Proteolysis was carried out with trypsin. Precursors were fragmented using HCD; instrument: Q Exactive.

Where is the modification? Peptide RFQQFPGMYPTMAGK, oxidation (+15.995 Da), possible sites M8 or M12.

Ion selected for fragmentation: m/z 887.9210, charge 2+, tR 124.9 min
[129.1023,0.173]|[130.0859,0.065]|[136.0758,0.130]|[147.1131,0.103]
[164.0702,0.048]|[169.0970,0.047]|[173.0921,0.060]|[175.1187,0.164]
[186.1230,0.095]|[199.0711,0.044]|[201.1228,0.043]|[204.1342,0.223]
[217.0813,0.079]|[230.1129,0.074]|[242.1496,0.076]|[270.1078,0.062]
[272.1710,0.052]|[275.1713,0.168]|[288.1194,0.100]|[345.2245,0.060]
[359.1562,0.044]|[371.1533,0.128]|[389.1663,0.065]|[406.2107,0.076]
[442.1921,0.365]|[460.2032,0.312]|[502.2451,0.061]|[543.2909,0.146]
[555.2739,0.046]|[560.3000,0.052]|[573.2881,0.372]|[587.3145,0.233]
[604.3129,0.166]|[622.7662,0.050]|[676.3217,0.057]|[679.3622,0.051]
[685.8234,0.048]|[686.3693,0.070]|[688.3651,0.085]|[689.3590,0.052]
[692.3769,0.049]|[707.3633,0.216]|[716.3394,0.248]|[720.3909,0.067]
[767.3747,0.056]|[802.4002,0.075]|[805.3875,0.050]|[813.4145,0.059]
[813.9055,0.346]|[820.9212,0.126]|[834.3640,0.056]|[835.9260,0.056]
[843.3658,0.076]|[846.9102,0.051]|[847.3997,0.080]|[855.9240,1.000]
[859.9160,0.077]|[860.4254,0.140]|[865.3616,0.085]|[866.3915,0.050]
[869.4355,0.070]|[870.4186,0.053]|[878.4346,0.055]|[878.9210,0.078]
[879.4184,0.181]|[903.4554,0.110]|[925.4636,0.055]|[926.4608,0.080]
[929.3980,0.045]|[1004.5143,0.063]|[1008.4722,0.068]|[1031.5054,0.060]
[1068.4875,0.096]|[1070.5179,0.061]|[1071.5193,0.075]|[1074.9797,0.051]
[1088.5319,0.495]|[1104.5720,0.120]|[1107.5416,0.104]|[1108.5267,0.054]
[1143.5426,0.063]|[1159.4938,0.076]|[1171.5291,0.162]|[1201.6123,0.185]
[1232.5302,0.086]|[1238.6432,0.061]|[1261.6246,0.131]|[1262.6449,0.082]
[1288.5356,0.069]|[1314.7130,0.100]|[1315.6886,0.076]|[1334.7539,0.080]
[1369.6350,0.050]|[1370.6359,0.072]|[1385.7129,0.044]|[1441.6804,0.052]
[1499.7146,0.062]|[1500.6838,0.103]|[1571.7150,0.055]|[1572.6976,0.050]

The modification is located at M8, i.e. RFQQFPGM[Oxidation]YPTMAGK. Compatible with y4 at 406.2107, y6 at 604.3129 and b9 at 1171.5291: M8. Not compatible: M12.

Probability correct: 99%
Labelled peaks:
y1-H2O: 129.10
y1-NH3: 130.09
imm. Y: 136.08
y1: 147.11
y2-H2O: 186.12
y2: 204.13
y3: 275.17
y4: 406.21
b4: 560.30
y6: 604.31
b11-H2O++: 676.32
b5-H2O: 689.36
b5: 707.36
y7: 767.37
prec-CH4SO++: 855.92
prec-H2O++: 878.92
prec-NH3++: 879.42
b8: 1008.47
y10: 1068.49
b9-CH4SO: 1107.54
a9: 1143.54
b9: 1171.53
b11: 1369.64
b11 M+1: 1370.64
b12: 1500.68
b13: 1571.72